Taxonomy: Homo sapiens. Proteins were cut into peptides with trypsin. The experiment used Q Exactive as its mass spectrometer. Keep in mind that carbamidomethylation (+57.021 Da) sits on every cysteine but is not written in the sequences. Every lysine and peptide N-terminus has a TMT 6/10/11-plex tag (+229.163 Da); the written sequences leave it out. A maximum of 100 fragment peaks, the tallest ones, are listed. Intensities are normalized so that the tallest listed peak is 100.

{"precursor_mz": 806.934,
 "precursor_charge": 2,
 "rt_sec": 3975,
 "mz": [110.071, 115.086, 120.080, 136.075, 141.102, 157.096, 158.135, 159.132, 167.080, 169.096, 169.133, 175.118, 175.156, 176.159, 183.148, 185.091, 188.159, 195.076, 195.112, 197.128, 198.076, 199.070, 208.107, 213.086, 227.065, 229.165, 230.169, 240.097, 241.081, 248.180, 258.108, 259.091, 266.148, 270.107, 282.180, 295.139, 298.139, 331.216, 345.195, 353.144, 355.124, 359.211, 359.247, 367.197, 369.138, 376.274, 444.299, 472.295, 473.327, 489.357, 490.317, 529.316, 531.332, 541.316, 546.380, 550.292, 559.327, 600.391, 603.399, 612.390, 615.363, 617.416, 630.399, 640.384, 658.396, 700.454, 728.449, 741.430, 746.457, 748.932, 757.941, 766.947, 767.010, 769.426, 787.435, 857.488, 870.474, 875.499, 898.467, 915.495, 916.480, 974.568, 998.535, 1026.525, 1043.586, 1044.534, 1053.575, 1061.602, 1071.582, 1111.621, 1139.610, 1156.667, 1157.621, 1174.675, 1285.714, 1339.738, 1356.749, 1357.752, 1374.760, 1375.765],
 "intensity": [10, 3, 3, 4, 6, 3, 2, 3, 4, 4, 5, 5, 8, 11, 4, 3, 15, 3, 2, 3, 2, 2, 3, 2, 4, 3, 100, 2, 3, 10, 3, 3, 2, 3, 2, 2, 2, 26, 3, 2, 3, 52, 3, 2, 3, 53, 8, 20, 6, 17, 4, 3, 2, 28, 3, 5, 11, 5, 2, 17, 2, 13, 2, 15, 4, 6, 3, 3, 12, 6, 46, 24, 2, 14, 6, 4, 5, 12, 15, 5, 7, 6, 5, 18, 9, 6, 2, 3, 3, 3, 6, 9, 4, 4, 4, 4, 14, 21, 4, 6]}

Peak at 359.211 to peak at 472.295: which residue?
A residue mass of 113.084, that of leucine or isoleucine (L/I), matches the observed gap of 113.084.

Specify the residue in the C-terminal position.
The residue is lysine (K).

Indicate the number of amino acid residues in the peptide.
Peptide length = 9 residues.

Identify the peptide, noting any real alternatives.
* ELS(+79.97)VEEQIK: firm

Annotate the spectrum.
whole tag = 230.169 | int. EQ-H2O = 240.097 | int. EE-H2O = 241.081 | int. EQ = 258.108 | int. EE = 259.091 | a1 = 331.216 | b1 = 359.211 | y1-NH3 = 359.247 | y1 = 376.274 | a2 = 444.299 | b2 = 472.295 | y2 = 489.357 | b3-H3PO4 = 541.316 | y3-NH3 = 600.391 | y3 = 617.416 | b4-H3PO4 = 640.384 | y4-H2O = 728.449 | y4 = 746.457 | parent-H3PO4++ = 757.941 | b5-H3PO4 = 769.426 | y5-H2O = 857.488 | y5 = 875.499 | b6-H3PO4 = 898.467 | y6 = 974.568 | b7-H3PO4 = 1026.525 | y7-H3PO4 = 1043.586 | b8-H3PO4 = 1139.610 | y8-H3PO4 = 1156.667

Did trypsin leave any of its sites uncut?
The peptide contains none.

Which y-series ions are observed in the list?
y1, y2, y3, y4, y5 and y6.

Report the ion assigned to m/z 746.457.
m/z 746.457 is identified as y4, representing the last 4 residues (EQIK), charge 1+.